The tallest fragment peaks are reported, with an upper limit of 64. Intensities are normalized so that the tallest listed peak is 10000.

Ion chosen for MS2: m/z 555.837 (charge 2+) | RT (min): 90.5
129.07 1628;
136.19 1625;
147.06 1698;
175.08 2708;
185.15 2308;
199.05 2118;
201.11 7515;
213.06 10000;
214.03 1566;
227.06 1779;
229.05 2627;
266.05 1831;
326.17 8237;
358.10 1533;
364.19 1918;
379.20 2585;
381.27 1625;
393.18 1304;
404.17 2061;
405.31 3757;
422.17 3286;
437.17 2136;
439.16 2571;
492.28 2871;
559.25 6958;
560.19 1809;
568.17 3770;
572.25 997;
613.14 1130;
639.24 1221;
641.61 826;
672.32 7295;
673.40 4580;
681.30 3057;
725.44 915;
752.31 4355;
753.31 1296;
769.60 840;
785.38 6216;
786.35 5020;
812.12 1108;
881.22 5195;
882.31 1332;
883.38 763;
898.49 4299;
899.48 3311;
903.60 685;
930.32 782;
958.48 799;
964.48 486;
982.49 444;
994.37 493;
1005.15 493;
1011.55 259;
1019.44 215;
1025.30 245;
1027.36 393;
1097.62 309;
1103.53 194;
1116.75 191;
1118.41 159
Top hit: (ac)-AVLLLHQFK - 0.99
Theoretical neutral mass: 1109.6597 Da | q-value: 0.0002 | Taxon: Xenopus laevis | Neutral mass: 1109.659 Da | Order not shown by the fragments: A1-V2, Q7-F8
Ion assignments:
129.07,y1-18
147.06,y1
185.15,a2
213.06,b2
326.17,b3
393.18,y6^2
404.17,y3-18
422.17,y3
439.16,b4
559.25,y4
560.19,y4 M+1
672.32,y5
785.38,y6
898.49,y7
964.48,b8

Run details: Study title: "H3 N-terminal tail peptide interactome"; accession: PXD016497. Source species: Xenopus laevis. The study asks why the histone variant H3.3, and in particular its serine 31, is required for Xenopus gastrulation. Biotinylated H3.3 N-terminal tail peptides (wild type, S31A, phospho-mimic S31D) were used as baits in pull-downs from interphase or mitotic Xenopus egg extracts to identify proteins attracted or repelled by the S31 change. Digestion protease: trypsin. Data were collected with HCD fragmentation on Orbitrap Fusion. Fragment masses are of low resolution, good to about 0.5 m/z.